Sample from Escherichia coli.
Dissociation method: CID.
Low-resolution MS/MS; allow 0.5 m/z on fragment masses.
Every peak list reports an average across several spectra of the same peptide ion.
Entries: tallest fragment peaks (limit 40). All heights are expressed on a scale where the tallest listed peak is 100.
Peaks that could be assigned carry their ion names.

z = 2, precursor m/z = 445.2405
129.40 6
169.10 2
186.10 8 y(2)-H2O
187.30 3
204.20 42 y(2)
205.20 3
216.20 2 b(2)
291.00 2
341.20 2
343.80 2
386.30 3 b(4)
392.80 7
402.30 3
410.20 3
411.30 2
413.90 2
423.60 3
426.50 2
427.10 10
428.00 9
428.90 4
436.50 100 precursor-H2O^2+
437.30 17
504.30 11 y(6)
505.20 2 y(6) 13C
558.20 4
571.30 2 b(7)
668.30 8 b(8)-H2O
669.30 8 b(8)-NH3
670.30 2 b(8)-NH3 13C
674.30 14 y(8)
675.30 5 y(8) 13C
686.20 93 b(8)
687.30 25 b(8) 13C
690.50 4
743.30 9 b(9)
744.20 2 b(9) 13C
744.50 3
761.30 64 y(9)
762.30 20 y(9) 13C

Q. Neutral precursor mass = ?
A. 888.466 Da, calculated as (m/z − 1.00728) × 2.

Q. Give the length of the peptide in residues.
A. The peptide has 10 residues.

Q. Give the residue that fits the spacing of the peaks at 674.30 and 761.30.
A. A difference of 87.00 is observed; it matches serine (S), residue mass 87.03.

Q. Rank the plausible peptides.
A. KSGIGGADGK (99%)

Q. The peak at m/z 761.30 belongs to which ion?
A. For m/z 761.30, the assignment is y(9): the last 9 residues (SGIGGADGK), charge 1+.

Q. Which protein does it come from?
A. Lactaldehyde dehydrogenase (aldA, P25553), residues 454 to 463.